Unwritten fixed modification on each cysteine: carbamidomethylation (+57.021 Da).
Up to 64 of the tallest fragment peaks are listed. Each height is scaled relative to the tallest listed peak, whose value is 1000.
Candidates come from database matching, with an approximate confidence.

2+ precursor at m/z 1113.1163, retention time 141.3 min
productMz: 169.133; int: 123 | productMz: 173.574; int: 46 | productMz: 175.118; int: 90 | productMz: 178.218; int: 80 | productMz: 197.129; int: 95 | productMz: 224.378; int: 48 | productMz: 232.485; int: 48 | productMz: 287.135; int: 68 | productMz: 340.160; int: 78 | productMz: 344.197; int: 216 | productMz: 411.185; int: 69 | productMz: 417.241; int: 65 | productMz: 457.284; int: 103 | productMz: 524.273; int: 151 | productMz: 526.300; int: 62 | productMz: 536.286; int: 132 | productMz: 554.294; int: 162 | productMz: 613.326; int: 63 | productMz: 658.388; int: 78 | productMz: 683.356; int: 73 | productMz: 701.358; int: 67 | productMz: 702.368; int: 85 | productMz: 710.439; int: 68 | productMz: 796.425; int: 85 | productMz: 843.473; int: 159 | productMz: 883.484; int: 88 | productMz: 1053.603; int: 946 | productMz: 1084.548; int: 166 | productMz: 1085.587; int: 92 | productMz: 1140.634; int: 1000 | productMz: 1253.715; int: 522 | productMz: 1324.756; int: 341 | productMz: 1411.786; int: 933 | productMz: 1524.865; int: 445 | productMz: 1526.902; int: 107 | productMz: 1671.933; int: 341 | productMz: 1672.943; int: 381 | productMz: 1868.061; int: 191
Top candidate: AAAGSPVFLSALSPLGQQLLER
Match confidence: very high
Molecular formula: C100H165N27O30
Calculated monoisotopic mass: 2224.2216 Da
Precursor error: -1.6 ppm
Matched intensity: 86%
Backbone bonds with an ion: 12 of 21
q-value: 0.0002
Precursor neutral mass: 2224.218 Da
Specificity: one end was not made by the enzyme
Order taken from the database: A1-S5, P6-V7, P14-L15, G16-Q17, Q18-L19, L20-E21
Explained peaks: 169.13 [int. PV-28], 175.12 [y1], 197.13 [int. PV], 287.14 [y2-17], 340.16 [b5-18], 344.20 [int. PVF], 417.24 [y3], 526.30 [a7], 536.29 [b7-18], 554.29 [b7], 658.39 [y5], 683.36 [b8-18], 701.36 [b8], 796.43 [b9-18], 843.47 [y7], 1053.60 [y9], 1085.59 [b12], 1140.63 [y10], 1253.72 [y11], 1324.76 [y12], 1411.79 [y13], 1524.87 [y14], 1671.93 [y15], 1672.94 [y15 isotope], 1868.06 [y17]

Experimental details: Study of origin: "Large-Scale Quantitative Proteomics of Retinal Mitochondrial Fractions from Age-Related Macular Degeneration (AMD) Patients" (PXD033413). The sample was prepared from Homo sapiens. Sample details: material: retinal pigment epithelium, organelle-enriched fraction; clinical group: early AMD (Minnesota Grading System stage 2). The protease used was trypsin. Instrument: Orbitrap Fusion Lumos.